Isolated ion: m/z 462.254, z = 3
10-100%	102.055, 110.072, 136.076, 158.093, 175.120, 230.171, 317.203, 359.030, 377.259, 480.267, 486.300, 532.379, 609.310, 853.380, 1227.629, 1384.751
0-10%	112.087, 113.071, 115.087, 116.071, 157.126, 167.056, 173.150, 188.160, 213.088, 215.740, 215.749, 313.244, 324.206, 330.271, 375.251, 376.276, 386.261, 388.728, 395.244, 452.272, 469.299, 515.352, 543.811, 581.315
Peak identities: y1 +R 175.120, y2 +K(+229.16) 532.379, y3 2+ +D 324.206, y4 2+ +E 388.728, b1 +(+229.16)-S 317.203, b2 +Y 480.267, b3 +E 609.310, b5 +ED 853.380, y1-NH3 158.093, y2-NH3 515.352, a2 452.272, a3 581.315, precursor 1384.751, Imm-E 102.055, Imm-R-NH3 112.087, Imm-Y 136.076, whole tag 230.171
Peptide: (+229.16)-SYEEDK(+229.16)R
Confidence: secure
Modified residues: a TMT 6/10/11-plex tag on the N-terminus and a TMT 6/10/11-plex tag on K6 | Molecular formula: C54[13C]8H99N13[15N]2O20 | Share of listed intensity explained: 65% | Bonds covered: 6 of 6 | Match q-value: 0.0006 | Species: Homo sapiens | Precursor neutral mass: 1383.740 Da

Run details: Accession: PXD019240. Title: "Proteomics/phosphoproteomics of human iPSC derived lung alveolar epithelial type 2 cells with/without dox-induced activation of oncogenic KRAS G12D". Sample from Homo sapiens. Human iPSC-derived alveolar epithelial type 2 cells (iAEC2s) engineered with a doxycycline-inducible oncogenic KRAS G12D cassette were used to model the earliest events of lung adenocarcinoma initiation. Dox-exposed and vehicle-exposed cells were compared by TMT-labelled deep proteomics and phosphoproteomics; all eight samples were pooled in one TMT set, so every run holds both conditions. Sample conditions: strain: iPSC line with NKX2-1 GFP and SFTPC tdTomato reporters; material: iPSC-derived alveolar epithelial type 2 cells; genotype: doxycycline-inducible KRAS G12D in AAVS1; extract: whole proteome; tmt mix: doxycycline vs vehicle. Protease used: trypsin. MS/MS acquired on Q Exactive HF-X. The software merged each recognised isotope cluster into one peak at charge 1.